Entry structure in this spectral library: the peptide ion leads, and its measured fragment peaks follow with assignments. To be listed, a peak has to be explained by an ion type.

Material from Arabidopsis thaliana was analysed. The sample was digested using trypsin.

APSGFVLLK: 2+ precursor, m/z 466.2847
141.10 (23) [a2]
147.11 (20) [y1]
157.10 (6) [int(PS-28)]
169.10 (15) [b2]
185.09 (6) [int(PS)]
260.20 (18) [y2]
292.13 (8) [int(SGF)]
304.17 (5) [int(GFV)]
373.28 (12) [y3]
389.18 (4) [int(PSGF)]
391.20 (8) [int(SGFV)]
417.25 (6) [int(GFVL)]
430.77 (87) [y8(2+)]
472.35 (8) [y4]
488.25 (8) [int(PSGFV)]
601.34 (11) [int(PSGFVL)]
619.41 (5) [y5]
676.44 (29) [y6]
763.47 (100) [y7]
860.52 (13) [y8]
Confidence: high

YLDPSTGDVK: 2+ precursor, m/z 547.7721
147.11 (10) [y1]
185.09 (5) [int(PS)]
246.18 (11) [y2]
249.16 (61) [a2]
277.15 (16) [b2]
326.17 (5) [int(LDP)]
352.19 (12) [y7(2+)]
392.18 (10) [b3]
458.19 (13) [int(PSTGD)]
519.28 (7) [y5]
606.31 (8) [y6]
703.36 (100) [y7]
818.39 (55) [y8]
Confidence: high

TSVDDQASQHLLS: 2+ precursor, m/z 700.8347
161.09 (47) [a2]
171.08 (18) [b2-18]
187.11 (12) [int(SV)]
189.09 (61) [b2]
215.10 (10) [int(VD)]
223.15 (9) [int(HL-28)]
251.15 (18) [int(HL)]
270.14 (56) [b3-18]
353.16 (9) [int(SQH)]
466.24 (25) [int(SQHL)]
469.27 (33) [y4]
579.33 (9) [y5-18]
684.36 (18) [y6]
755.40 (12) [y7]
866.44 (13) [y8-17]
998.49 (33) [y9]
1069.45 (10) [b10]
1113.51 (100) [y10]
1212.57 (32) [y11]
Confidence: high

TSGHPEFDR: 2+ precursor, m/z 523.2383
167.09 (8) [int(GH-28)]
171.08 (2) [b2-18]
175.12 (15) [y1]
195.09 (7) [int(GH)]
290.14 (2) [y2]
383.17 (10) [b4]
514.24 (2) [precursor-18(2+)]
663.31 (100) [y5]
857.38 (8) [y7]
Confidence: high

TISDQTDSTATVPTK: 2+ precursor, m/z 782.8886
147.11 (7) [y1]
171.11 (4) [int(PT-28)]
187.14 (100) [a2]
199.11 (4) [int(PT)]
201.12 (4) [int(IS)]
203.07 (6) [int(SD)]
212.10 (4) [int(QT-18)]
215.14 (25) [b2]
230.11 (7) [int(QT)]
248.16 (13) [y2]
302.17 (4) [b3]
327.20 (5) [y3-18]
331.12 (7) [int(SDQ)]
345.21 (93) [y3]
432.17 (5) [int(SDQT)]
444.28 (11) [y4]
545.33 (7) [y5]
616.36 (10) [y6]
717.41 (8) [y7]
804.44 (16) [y8]
919.47 (23) [y9]
1020.52 (38) [y10]
1131.55 (7) [y11-17]
1148.58 (12) [y11]
1202.55 (3) [b12-18]
1263.60 (15) [y12]
1332.62 (10) [y13-18]
1350.64 (82) [y13]
Confidence: high

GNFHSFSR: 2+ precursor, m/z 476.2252
155.04 (5) [b2-17]
158.09 (4) [y1-17]
172.07 (20) [b2]
175.12 (16) [y1]
207.11 (3) [int(SF-28)]
225.10 (6) [int(HS)]
235.11 (2) [int(SF)]
245.12 (9) [y2-17]
257.14 (4) [int(FH-28)]
262.15 (7) [y2]
285.13 (14) [int(FH)]
308.15 (11) [y5-18(2+)]
317.16 (34) [y5(2+)]
381.69 (2) [y6-18(2+)]
390.69 (10) [y6(2+)]
409.22 (17) [y3]
467.71 (5) [precursor-17(2+)]
478.24 (4) [y4-18]
496.25 (100) [y4]
615.30 (9) [y5-18]
633.31 (64) [y5]
780.38 (15) [y6]
Confidence: high